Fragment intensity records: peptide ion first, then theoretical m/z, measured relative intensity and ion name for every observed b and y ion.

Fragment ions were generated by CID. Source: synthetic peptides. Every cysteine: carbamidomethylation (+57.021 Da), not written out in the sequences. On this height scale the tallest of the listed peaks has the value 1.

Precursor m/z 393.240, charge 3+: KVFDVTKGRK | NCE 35
```
147.113	0.018 <y1>
180.621	0.006 <y3++>
188.123	0.001 <b3++>
228.171	0.016 <b2>
244.669	0.039 <y4++>
295.171	0.069 <b5++>
295.193	0.069 <y5++>
303.214	0.002 <y2>
344.727	0.762 <y6++>
345.695	0.304 <b6++>
360.235	0.122 <y3>
375.239	0.069 <b3>
402.240	0.035 <y7++>
409.742	0.014 <b7++>
438.253	0.005 <b8++>
475.775	0.471 <y8++>
488.330	0.072 <y4>
490.266	0.165 <b4>
516.303	0.097 <b9++>
525.309	1.000 <y9++>
589.334	0.045 <b5>
589.378	0.045 <y5>
688.446	0.005 <y6>
690.382	0.018 <b6>
803.473	0.008 <y7>
818.477	0.003 <b7>
875.499	0.001 <b8>
950.542	0.001 <y8>
```

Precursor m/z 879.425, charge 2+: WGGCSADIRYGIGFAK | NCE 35
```
301.130	0.023 <b3>
365.218	0.035 <y3>
422.240	0.132 <y4>
456.259	0.013 <y8++>
461.160	0.041 <b4>
502.224	0.010 <b9++>
512.801	0.034 <y9++>
535.324	0.042 <y5>
548.192	0.047 <b5>
570.314	0.018 <y10++>
592.345	0.100 <y6>
605.833	0.015 <y11++>
612.267	0.016 <b11++>
619.229	0.051 <b6>
649.349	0.032 <y12++>
668.809	0.029 <b12++>
697.320	0.035 <b13++>
729.364	0.121 <y13++>
734.256	0.408 <b7>
755.409	0.139 <y7>
757.875	0.357 <y14++>
770.854	0.053 <b14++>
786.385	0.231 <y15++>
806.372	0.175 <b15++>
847.340	0.331 <b8>
911.510	0.208 <y8>
1003.441	0.166 <b9>
1024.594	1.000 <y9>
1139.621	0.176 <y10>
1166.505	0.093 <b10>
1210.658	0.093 <y11>
1223.526	0.064 <b11>
1297.690	0.118 <y12>
1336.610	0.187 <b12>
1393.632	0.068 <b13>
1457.721	0.009 <y13>
1514.742	0.015 <y14>
1540.700	0.122 <b14>
1571.763	0.011 <y15>
1611.737	0.077 <b15>
```

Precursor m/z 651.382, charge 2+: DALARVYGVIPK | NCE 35
```
187.071	0.001 <b2>
244.166	0.268 <y2>
300.155	0.004 <b3>
357.250	0.038 <y3>
371.193	0.001 <b4>
388.239	0.001 <y7++>
395.216	0.001 <b7++>
423.727	0.009 <b8++>
456.318	0.003 <y4>
466.290	0.002 <y8++>
473.261	0.015 <b9++>
501.808	0.006 <y9++>
513.340	0.015 <y5>
527.294	0.009 <b5>
558.350	0.015 <y10++>
578.330	0.003 <b11++>
593.869	0.259 <y11++>
626.362	0.011 <b6>
676.403	0.012 <y6>
775.471	0.010 <y7>
789.425	0.019 <b7>
846.447	0.021 <b8>
931.572	0.004 <y8>
945.515	0.189 <b9>
1002.609	0.006 <y9>
1058.599	1.000 <b10>
1115.693	0.002 <y10>
1155.652	0.001 <b11>
```

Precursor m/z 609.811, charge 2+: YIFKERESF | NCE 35
```
253.118	0.024 <y2>
277.155	0.206 <b2>
341.184	0.001 <b5++>
382.161	0.007 <y3>
398.203	0.083 <y6++>
419.235	0.017 <b6++>
424.223	0.042 <b3>
471.738	1.000 <y7++>
483.756	0.125 <b7++>
527.272	0.088 <b8++>
528.280	0.222 <y8++>
538.262	0.156 <y4>
552.318	0.018 <b4>
667.305	0.448 <y5>
681.361	0.044 <b5>
795.400	0.404 <y6>
837.462	0.030 <b6>
942.468	0.897 <y7>
966.504	0.029 <b7>
1053.536	0.011 <b8>
1055.552	0.010 <y8>
```

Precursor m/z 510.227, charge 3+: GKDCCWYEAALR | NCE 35
```
175.119	0.063 <y1>
180.124	0.003 <y3++>
186.124	0.116 <b2>
215.642	0.013 <y4++>
231.094	0.001 <b4++>
280.164	0.045 <y5++>
288.203	0.130 <y2>
301.151	0.005 <b3>
311.110	0.005 <b5++>
359.240	0.409 <y3>
361.695	0.175 <y6++>
404.149	0.262 <b6++>
430.277	0.833 <y4>
454.735	0.071 <y7++>
461.181	0.028 <b4>
485.681	0.718 <b7++>
534.750	0.051 <y8++>
550.202	0.514 <b8++>
559.320	1.000 <y5>
585.721	0.298 <b9++>
614.766	0.011 <y9++>
621.212	0.173 <b5>
621.239	0.173 <b10++>
672.279	0.027 <y10++>
677.781	0.029 <b11++>
722.383	0.257 <y6>
736.326	0.003 <y11++>
807.291	0.157 <b6>
908.462	0.007 <y7>
970.355	0.091 <b7>
1068.493	0.001 <y8>
1099.397	0.012 <b8>
1170.434	0.002 <b9>
1241.471	0.001 <b10>
```

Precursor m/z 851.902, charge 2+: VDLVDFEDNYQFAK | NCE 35
```
328.187	0.224 <b3>
365.218	0.184 <y3>
427.255	0.140 <b4>
443.209	0.047 <y7++>
493.277	0.139 <y4>
507.730	0.004 <y8++>
542.282	0.125 <b5>
581.264	0.006 <y9++>
638.778	0.011 <y10++>
656.340	0.113 <y5>
688.312	0.054 <y11++>
689.350	0.162 <b6>
744.854	0.169 <y12++>
770.383	0.159 <y6>
802.367	0.017 <y13++>
818.393	0.169 <b7>
885.410	0.410 <y7>
933.420	0.075 <b8>
1014.453	0.569 <y8>
1047.463	0.051 <b9>
1161.521	0.431 <y9>
1210.526	0.140 <b10>
1276.548	1.000 <y10>
1338.585	0.146 <b11>
1375.616	0.164 <y11>
1485.653	0.101 <b12>
1488.701	0.012 <y12>
1556.690	0.104 <b13>
1603.728	0.004 <y13>
```

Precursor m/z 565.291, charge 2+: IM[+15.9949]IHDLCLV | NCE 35
```
231.170	0.088 <y2>
256.138	0.012 <b4++>
261.127	0.025 <b2>
370.194	0.006 <b6++>
374.211	0.015 <b3>
378.689	0.005 <y6++>
391.201	0.086 <y3>
435.231	0.033 <y7++>
450.209	0.446 <b7++>
504.285	0.012 <y4>
506.751	1.000 <b8++>
508.749	0.031 <y8++>
511.270	0.046 <b4>
619.312	0.006 <y5>
626.297	0.019 <b5>
739.381	0.085 <b6>
756.371	0.024 <y6>
869.455	0.030 <y7>
899.411	0.417 <b7>
1012.495	0.100 <b8>
1016.490	0.006 <y8>
```

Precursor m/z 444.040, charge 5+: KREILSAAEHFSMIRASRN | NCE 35
```
133.061	0.005 <y1>
138.753	0.001 <b3+++>
143.105	0.002 <b2++>
201.782	0.004 <y5+++>
207.627	0.008 <b3++>
214.143	0.006 <b5+++>
224.119	0.003 <y4++>
239.477	0.003 <y6+++>
243.154	0.016 <b6+++>
264.169	0.011 <b4++>
283.157	0.003 <y7+++>
285.203	0.008 <b2>
289.162	0.008 <y2>
302.170	0.010 <y5++>
312.168	0.066 <y8+++>
320.711	0.040 <b5++>
358.712	0.028 <y6++>
361.191	0.045 <y9+++>
364.227	0.020 <b6++>
376.194	0.008 <y3>
379.212	0.084 <b10+++>
399.745	0.075 <b7++>
406.877	0.148 <y10+++>
414.246	0.066 <b3>
424.232	0.073 <y7++>
428.235	0.054 <b11+++>
435.264	0.387 <b8++>
447.231	0.004 <y4>
449.891	0.016 <y11+++>
457.246	0.010 <b12+++>
467.748	0.191 <y8++>
473.570	0.188 <y12+++>
497.249	0.187 <y13+++>
499.785	0.051 <b9++>
526.260	1.000 <y14+++>
541.282	0.256 <y9++>
563.955	0.141 <y15+++>
568.315	0.088 <b10++>
601.649	0.053 <y16+++>
603.332	0.005 <y5>
609.812	0.073 <y10++>
614.333	0.022 <b16+++>
640.414	0.015 <b5>
643.344	0.011 <b17+++>
644.663	0.010 <y17+++>
674.333	0.030 <y11++>
685.365	0.044 <b12++>
695.378	0.002 <b18+++>
696.697	0.001 <y18+++>
709.852	0.019 <y12++>
716.416	0.003 <y6>
727.446	0.002 <b6>
745.370	0.005 <y13++>
788.886	0.013 <y14++>
798.483	0.034 <b7>
845.428	0.003 <y15++>
847.457	0.001 <y7>
869.520	0.002 <b8>
885.478	0.001 <b15++>
964.512	0.001 <b17++>
998.563	0.001 <b9>
```

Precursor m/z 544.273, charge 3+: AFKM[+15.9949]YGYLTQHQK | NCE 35
```
219.113	0.077 <b2>
275.171	0.127 <y2>
321.172	0.133 <y5++>
329.157	0.034 <b5++>
347.208	0.039 <b3>
357.668	0.127 <b6++>
377.714	0.188 <y6++>
412.230	0.265 <y3>
439.199	0.206 <b7++>
459.246	0.285 <y7++>
487.756	0.255 <y8++>
494.243	0.302 <b4>
495.741	0.212 <b8++>
540.289	0.005 <y4>
569.288	0.265 <y9++>
610.294	0.088 <b10++>
641.337	0.738 <y5>
642.806	0.604 <y10++>
657.307	0.170 <b5>
678.824	0.227 <b11++>
706.853	1.000 <y11++>
714.328	0.156 <b6>
742.853	0.284 <b12++>
754.421	0.304 <y6>
780.387	0.094 <y12++>
877.391	0.256 <b7>
917.484	0.181 <y7>
974.505	0.019 <y8>
990.475	0.048 <b8>
1091.523	0.025 <b9>
1219.582	0.010 <b10>
```

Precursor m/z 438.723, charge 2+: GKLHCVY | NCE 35
```
182.081	0.292 <y1>
186.124	0.091 <b2>
281.150	0.227 <y2>
289.623	0.011 <y4++>
298.652	0.060 <b5++>
299.208	0.083 <b3>
346.165	0.013 <y5++>
348.187	1.000 <b6++>
410.213	0.241 <y6++>
441.180	0.001 <y3>
578.239	0.180 <y4>
596.297	0.199 <b5>
691.323	0.215 <y5>
695.366	0.658 <b6>
819.418	0.001 <y6>
```